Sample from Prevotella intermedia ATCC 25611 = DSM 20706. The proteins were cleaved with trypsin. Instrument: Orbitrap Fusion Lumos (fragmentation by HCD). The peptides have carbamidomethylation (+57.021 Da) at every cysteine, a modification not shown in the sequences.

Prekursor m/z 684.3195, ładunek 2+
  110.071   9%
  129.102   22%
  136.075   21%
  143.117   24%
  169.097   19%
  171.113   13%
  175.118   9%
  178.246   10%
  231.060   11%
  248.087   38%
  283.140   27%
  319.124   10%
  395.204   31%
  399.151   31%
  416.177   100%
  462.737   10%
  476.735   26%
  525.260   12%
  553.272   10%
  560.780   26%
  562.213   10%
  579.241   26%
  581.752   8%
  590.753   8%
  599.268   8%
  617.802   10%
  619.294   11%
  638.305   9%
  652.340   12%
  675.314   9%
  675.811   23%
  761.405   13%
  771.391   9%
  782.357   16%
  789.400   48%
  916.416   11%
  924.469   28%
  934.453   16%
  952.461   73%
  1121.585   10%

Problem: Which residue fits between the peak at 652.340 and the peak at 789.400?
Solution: That is a gap of 137.060, so it matches histidine (H) (residue mass 137.059).

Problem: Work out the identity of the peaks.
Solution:
ion	m/z
y2 +ND	248.087
y3 +A	319.124
y4 +P	416.177
y5 +Y	579.241
y8 +TVH	916.416
y11^2 +GSH	599.268
b2 +GI	171.113
b6	553.272
b7 +V	652.340
b8 +H	789.400
b8^2	395.204
b9 +Y	952.461
b9^2	476.735
b10^2 +P	525.260
b11^2 +A	560.780
b12^2 +N	617.802
y2-NH3	231.060
y4-NH3	399.151
y5-NH3	562.213
y11-NH3^2	590.753
b8-H2O	771.391
b9-H2O	934.453
a2	143.117
a8	761.405
a9	924.469
precursor-H2O^2	675.314
precursor-NH3^2	675.811
int(PA)	169.097
int(PAN)	283.140
immonium H	110.071
immonium Y	136.075

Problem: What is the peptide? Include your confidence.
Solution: GIGSHTVHYPAND [near certain, 99%]